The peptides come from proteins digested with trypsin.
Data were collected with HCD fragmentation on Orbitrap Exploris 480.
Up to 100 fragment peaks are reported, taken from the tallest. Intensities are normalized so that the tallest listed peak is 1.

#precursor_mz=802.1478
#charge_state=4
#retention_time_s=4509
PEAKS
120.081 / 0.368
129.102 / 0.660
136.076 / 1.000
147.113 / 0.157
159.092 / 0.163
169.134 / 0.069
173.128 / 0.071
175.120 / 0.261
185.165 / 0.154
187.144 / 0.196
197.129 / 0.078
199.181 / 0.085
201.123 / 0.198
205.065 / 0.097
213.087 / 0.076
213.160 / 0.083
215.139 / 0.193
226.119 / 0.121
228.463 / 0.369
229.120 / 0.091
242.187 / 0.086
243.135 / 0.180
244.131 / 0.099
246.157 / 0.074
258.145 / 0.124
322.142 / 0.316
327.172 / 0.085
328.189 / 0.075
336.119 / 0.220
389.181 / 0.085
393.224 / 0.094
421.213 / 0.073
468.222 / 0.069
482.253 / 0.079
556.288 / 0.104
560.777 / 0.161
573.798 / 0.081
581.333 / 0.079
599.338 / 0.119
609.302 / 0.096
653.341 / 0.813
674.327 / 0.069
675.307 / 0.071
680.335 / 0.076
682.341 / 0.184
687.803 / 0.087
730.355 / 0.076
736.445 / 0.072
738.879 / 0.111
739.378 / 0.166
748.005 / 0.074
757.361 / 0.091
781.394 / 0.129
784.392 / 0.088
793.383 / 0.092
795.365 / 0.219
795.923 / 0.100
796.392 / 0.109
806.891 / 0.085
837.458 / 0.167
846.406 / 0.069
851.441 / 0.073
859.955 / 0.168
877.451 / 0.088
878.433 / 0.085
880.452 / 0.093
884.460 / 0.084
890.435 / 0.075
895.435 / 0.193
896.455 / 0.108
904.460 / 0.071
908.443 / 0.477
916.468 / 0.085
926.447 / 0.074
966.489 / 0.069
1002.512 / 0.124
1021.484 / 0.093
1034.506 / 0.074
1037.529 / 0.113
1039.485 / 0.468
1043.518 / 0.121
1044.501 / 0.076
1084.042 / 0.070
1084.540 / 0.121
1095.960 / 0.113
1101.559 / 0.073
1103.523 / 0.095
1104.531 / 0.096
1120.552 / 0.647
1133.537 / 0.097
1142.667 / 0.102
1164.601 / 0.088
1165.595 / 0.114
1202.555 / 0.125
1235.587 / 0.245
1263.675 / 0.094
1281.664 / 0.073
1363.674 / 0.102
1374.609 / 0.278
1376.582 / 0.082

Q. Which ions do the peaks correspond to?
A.
136.076	Imm-Y
653.341	y5
1120.552	y9
908.443	b8
1039.485	b9
120.081	Imm-F
1374.609	b12
175.120	y1
1235.587	y10
336.119	int YGD
795.365	b7
201.123	int DL-CO
187.144	a2
895.435	y7
215.139	b2
682.341	y11(2+)
243.135	int IE
859.955	y14(2+)
739.378	y12(2+)+i
560.777	y9(2+)
781.394	y6
1202.555	b10
1002.512	y17(2+)
226.119	int PQ
1043.518	b18(2+)
1084.540	y18(2+)+i
738.879	y12(2+)
556.288	y4
1363.674	y11
244.131	int KD
609.302	b5
1104.531	y9-NH3+i
1103.523	y9-NH3
393.224	y3
1021.484	b9-H2O
880.452	a8
229.120	int DL
687.803	b12(2+)
242.187	int LK
389.181	b7-H2O(2+)
327.172	y5(2+)
197.129	b2-H2O
213.087	int DP
680.335	b6
890.435	b8-H2O
246.157	y2
1034.506	b18-H2O(2+)
851.441	y14-NH3(2+)
1084.042	y18(2+)
468.222	int PQNQ

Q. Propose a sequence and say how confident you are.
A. TLQEHADLMYGDIELLKDPQNQPYFAR, 99%

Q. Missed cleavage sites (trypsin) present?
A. Cleavage was missed after K17, for a total of 1.

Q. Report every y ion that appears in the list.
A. y1, y2, y3, y4, y5, y6, y7, y9, y10, y11, y12, y14, y17 and y18.